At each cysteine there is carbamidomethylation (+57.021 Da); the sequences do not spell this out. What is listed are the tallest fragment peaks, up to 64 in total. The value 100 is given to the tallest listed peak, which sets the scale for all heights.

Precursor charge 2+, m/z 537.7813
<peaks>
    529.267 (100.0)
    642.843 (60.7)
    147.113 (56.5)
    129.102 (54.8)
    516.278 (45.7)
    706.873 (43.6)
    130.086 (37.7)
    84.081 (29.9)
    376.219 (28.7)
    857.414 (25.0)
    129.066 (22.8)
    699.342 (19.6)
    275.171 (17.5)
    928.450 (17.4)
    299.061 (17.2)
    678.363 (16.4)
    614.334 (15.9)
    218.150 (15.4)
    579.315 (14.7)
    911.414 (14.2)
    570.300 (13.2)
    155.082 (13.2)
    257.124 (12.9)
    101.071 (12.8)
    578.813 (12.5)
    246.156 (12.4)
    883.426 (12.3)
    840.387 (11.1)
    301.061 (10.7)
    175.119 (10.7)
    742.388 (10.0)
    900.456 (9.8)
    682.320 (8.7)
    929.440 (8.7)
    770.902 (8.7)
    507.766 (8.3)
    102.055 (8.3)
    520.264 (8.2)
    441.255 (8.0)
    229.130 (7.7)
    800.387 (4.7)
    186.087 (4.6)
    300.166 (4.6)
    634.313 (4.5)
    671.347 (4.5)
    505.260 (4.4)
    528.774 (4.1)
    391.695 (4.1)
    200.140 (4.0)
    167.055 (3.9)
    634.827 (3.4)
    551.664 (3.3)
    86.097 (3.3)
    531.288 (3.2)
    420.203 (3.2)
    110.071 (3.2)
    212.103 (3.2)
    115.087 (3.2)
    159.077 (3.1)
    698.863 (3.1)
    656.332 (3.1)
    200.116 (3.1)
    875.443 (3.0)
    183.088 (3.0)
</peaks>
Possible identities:
#1 [Carbamyl]-RLQEETGAK (prob. 0.99)
Formula: C43H75N15O17
Bonds covered: 7 of 8
Measured neutral mass: 1073.548 Da
Explained peaks:
<peaks>
    529.267 (100.0) <prec-NH3++>
    642.843 (60.7) <?>
    147.113 (56.5) <y1>
    129.102 (54.8) <y1-H2O>
    516.278 (45.7) <?>
    706.873 (43.6) <?>
    130.086 (37.7) <y1-NH3>
    84.081 (29.9) <Imm-K-NH3>
    376.219 (28.7) <y4>
    857.414 (25.0) <b7>
    129.066 (22.8) <internal GA>
    699.342 (19.6) <b5>
    275.171 (17.5) <y3>
    928.450 (17.4) <b8>
    299.061 (17.2) <?>
    678.363 (16.4) <?>
    614.334 (15.9) <?>
    218.150 (15.4) <y2>
    579.315 (14.7) <?>
    911.414 (14.2) <b8-NH3>
    570.300 (13.2) <b4>
    155.082 (13.2) <?>
    257.124 (12.9) <?>
    101.071 (12.8) <Imm-Q>
    578.813 (12.5) <?>
    246.156 (12.4) <?>
    883.426 (12.3) <?>
    840.387 (11.1) <b7-NH3>
    301.061 (10.7) <?>
    175.119 (10.7) <?>
    742.388 (10.0) <?>
    900.456 (9.8) <a8>
    682.320 (8.7) <b5-NH3>
    929.440 (8.7) <?>
    770.902 (8.7) <?>
    507.766 (8.3) <?>
    102.055 (8.3) <Imm-E>
    520.264 (8.2) <?>
    441.255 (8.0) <b3>
    229.130 (7.7) <?>
    800.387 (4.7) <b6>
    186.087 (4.6) <?>
    300.166 (4.6) <?>
    634.313 (4.5) <y6>
    671.347 (4.5) <a5>
    505.260 (4.4) <y5>
    528.774 (4.1) <prec-H2O++>
    391.695 (4.1) <b6-H2O++>
    200.140 (4.0) <y2-H2O>
    167.055 (3.9) <?>
    634.827 (3.4) <?>
    551.664 (3.3) <?>
    86.097 (3.3) <Imm-L/I>
    531.288 (3.2) <?>
    420.203 (3.2) <b7-H2O++>
    110.071 (3.2) <?>
    212.103 (3.2) <?>
    115.087 (3.2) <?>
    159.077 (3.1) <internal TG>
    698.863 (3.1) <?>
    656.332 (3.1) <?>
    200.116 (3.1) <b1>
    875.443 (3.0) <y8>
    183.088 (3.0) <?>
</peaks>

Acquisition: The analysed material came from Homo sapiens. The sample: strain: U2OS; treatment: untreated; time: 0 h; extract: His10-SUMO-2 conjugate purification (denaturing). enzyme=trypsin. Fragmentation = HCD.